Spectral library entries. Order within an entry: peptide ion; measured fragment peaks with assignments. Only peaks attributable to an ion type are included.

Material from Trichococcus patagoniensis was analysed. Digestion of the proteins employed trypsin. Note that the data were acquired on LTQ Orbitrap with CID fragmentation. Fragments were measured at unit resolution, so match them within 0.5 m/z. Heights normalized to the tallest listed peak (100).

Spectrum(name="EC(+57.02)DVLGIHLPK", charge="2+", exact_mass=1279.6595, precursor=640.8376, data=[(262.15,3,"a2"),(405.14,4,"b3"),(494.25,8,"y4"),(631.77,100,"prec-18^2+"),(777.60,25,"y7"),(991.50,14,"y9"),(1019.54,5,"b9-18"),(1020.39,3,"b9-18 13C"),(1037.52,7,"b9")])
P(correct): 99%

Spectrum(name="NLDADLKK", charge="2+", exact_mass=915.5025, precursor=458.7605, data=[(147.04,2,"y1"),(200.11,28,"a2"),(211.02,4,"b2-17"),(227.96,23,"b2"),(343.14,5,"b3"),(388.26,8,"y3"),(389.27,1,"y3 13C"),(401.64,12,"y7^2+"),(450.04,77,"prec-18^2+"),(503.32,3,"y4"),(511.13,2,"b5-18"),(528.90,13,"b5"),(530.01,2,"b5 13C"),(574.13,17,"y5"),(575.18,2,"y5 13C"),(642.20,4,"b6"),(671.19,9,"y6-18"),(672.18,1,"y6-18 13C"),(689.24,100,"y6"),(690.25,8,"y6 13C")])
P(correct): 99%